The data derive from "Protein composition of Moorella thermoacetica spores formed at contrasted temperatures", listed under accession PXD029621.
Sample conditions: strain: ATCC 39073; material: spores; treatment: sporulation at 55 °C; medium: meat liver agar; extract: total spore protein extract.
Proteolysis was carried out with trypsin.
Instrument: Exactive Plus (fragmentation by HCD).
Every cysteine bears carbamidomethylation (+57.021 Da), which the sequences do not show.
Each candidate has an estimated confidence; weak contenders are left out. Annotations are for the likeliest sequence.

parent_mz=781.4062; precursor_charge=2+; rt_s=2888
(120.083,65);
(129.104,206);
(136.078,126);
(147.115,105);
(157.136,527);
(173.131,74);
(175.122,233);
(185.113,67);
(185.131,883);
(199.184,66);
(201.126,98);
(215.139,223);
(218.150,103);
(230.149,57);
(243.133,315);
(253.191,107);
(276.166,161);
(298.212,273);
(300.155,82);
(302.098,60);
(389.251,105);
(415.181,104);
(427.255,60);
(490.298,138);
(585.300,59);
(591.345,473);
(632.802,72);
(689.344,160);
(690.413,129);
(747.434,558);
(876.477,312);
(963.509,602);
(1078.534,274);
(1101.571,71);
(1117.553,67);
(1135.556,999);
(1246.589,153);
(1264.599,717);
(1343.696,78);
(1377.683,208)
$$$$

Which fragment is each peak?
m/z 276.166: y2 +TR
m/z 389.251: y3 +L
m/z 490.298: y4 +T
m/z 591.345: y5 +T
m/z 690.413: y6 +V
m/z 747.434: y7 +G
m/z 876.477: y8 +E
m/z 963.509: y9 +S
m/z 1078.534: y10 +D
m/z 1135.556: y11 +G
m/z 1264.599: y12 +E
m/z 632.802: y12^2
m/z 1377.683: y13 +L
m/z 689.344: y13^2
m/z 298.212: b3 +ALL
m/z 427.255: b4 +E
m/z 1117.553: y11-18
m/z 1246.589: y12-18
m/z 215.139: internal TL
m/z 243.133: internal LE
m/z 300.155: internal LEG
m/z 302.098: internal EGD
m/z 415.181: internal LEGD

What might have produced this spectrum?
ALLEGDSEGVTTLTR
Reliability: firm
Alternatives: none in contention

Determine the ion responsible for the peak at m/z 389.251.
What appears at m/z 389.251 is y3, namely the last 3 residues (LTR), charge 1+.

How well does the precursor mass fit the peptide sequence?
The calculated value is m/z 781.4070, and the resulting error is -1.1 ppm.